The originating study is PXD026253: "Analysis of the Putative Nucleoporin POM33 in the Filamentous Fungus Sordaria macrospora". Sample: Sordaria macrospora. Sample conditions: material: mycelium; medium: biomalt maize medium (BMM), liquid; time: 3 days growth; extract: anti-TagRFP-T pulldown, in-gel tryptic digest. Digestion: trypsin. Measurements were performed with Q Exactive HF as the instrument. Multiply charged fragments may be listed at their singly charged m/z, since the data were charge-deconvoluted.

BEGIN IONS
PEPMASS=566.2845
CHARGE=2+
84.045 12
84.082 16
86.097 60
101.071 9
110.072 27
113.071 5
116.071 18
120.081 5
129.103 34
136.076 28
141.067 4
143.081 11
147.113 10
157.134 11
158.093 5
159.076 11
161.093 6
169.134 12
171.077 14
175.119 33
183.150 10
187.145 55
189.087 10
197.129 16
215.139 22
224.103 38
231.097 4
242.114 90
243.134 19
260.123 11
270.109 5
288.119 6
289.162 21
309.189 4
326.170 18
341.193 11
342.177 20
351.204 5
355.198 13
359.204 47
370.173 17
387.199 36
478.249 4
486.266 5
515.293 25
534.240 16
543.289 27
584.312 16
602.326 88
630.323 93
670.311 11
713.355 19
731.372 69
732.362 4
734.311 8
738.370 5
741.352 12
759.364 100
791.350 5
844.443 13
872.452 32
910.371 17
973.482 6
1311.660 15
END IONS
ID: ASTLESGVPS[Formyl]R
P(correct): 55%
Alternative assignments: ASTLES[Formyl]GVPSR - 25%; something unlisted - 20%
Neutral mass: 1130.554 Da
Peak identities (best match): {"175.12": "y1", "387.20": "y3", "486.27": "y4", "543.29": "y5", "630.32": "y6", "759.36": "y7", "872.45": "y8", "159.08": "b2", "260.12": "b3", "158.09": "y1-NH3", "370.17": "y3-NH3", "741.35": "y7-H2O", "478.25": "y9-H2O++", "141.07": "b2-H2O", "242.11": "b3-H2O", "355.20": "b4-H2O", "84.05": "imm(E-H2O)", "86.10": "imm(L/I)"}